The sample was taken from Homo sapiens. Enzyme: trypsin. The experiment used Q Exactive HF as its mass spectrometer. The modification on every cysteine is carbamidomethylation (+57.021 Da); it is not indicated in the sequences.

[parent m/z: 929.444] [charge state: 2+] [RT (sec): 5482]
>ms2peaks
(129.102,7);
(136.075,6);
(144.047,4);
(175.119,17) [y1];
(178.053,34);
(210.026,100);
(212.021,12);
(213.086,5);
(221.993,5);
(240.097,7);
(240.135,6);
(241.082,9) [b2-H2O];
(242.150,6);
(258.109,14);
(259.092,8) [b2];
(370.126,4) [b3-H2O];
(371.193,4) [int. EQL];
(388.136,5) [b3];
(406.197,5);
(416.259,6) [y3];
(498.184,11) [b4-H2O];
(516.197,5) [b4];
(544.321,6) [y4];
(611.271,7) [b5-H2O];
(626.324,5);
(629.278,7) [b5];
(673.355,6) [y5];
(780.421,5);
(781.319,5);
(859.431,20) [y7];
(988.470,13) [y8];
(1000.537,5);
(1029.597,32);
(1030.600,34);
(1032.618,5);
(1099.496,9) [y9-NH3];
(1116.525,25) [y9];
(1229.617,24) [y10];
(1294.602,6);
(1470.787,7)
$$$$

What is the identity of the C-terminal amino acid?
That is arginine (R).

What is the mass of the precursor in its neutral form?
1856.873 Da, found by subtracting 1.00728 from the m/z and multiplying the difference by 2.

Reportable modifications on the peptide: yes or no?
Negative.

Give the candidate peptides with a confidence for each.
EEEQLLQEGEEQQLR
Confidence: near certain
Other candidates: none

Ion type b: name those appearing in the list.
b2, b3, b4 and b5.

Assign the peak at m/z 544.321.
What appears at m/z 544.321 is y4, namely the last 4 residues (QQLR), charge 1+.